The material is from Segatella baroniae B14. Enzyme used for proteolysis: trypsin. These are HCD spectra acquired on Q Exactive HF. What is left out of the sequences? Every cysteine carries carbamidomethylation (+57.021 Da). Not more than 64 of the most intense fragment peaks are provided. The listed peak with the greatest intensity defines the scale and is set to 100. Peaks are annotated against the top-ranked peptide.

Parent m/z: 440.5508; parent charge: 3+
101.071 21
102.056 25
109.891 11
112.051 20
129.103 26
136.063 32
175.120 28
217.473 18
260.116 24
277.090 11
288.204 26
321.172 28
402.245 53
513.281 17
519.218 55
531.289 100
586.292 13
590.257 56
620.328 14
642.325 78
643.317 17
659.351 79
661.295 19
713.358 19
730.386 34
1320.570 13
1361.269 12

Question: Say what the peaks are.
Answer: y1 +R = 175.120; y2 +L = 288.204; y3 +N = 402.245; y4 +E = 531.289; y5 +Q = 659.351; y6 +A = 730.386; b4 = 519.218; b4^2+ = 260.116; b5 +A = 590.257; b6 +A = 661.295; y4-H2O = 513.281; y5-NH3 = 642.325; y5-H2O^2+ = 321.172; y6-NH3 = 713.358; imm. Q = 101.071; imm. E = 102.056

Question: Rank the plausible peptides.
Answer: KNM[+15.9949]EAAQENLR (confident)

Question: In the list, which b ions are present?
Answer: b4, b5 and b6.

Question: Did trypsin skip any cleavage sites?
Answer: Missed cleavages: 1; C-terminal to K1.

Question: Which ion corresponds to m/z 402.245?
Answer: The signal at m/z 402.245 is annotated y3: the last 3 residues (NLR), charge 1+.

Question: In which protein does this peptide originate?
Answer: Putative outer membrane efflux protein (PBR_2034, D8DWK0), residues 437 to 447.